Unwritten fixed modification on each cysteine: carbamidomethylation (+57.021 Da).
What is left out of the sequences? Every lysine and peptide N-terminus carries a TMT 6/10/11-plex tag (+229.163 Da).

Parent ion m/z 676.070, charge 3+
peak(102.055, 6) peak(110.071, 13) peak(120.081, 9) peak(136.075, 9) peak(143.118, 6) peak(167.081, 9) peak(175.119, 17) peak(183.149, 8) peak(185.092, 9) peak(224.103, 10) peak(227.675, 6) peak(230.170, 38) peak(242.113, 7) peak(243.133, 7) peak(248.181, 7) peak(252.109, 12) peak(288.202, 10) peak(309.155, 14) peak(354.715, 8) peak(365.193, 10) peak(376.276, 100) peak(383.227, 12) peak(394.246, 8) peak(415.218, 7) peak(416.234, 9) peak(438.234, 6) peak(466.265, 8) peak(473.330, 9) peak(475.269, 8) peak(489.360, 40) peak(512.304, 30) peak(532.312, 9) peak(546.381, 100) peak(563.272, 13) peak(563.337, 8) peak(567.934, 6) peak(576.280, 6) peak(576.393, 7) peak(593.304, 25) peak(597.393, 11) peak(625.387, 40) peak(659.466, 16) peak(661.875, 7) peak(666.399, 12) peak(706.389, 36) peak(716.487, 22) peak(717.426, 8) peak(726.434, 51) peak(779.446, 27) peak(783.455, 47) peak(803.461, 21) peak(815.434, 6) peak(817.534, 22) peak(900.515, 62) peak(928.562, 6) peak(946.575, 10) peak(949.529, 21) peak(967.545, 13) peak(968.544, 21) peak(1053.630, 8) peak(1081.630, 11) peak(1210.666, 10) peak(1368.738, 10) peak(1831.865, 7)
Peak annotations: imm E (102.055), int. PS-H2O (167.081), int. PS (185.092), int. GPS-H2O (224.103), tag ion (230.170), int. GPS (242.113), int. LE (243.133), y1 (376.276), y2 (489.360), b3 (512.304), y3 (546.381), a4 (597.393), b4 (625.387), y4 (659.466), y5 (716.487), b5 (726.434), b6 (783.455), y6 (817.534), y7-H2O (928.562), y7 (946.575), b8-H2O (949.529), b8 (967.545)
Candidate sequences: {"GPQITGPSLETGLGLK": 0.99}
PTMs: only the fixed ones
Chemical formula: C85[13C]8H158N20[15N]2O27
Theoretical neutral mass: 2025.1876 Da
Source protein: AHNAK nucleoprotein (AHNAK, A0ABI8ARF9)
Residues the ladder does not order: G1-Q3, P7-S8

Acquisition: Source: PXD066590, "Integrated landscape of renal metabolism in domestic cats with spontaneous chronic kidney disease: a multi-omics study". Sample from Felis catus. Sample details: material: kidney medulla. The sample was digested using trypsin. MS used: Orbitrap Fusion Lumos.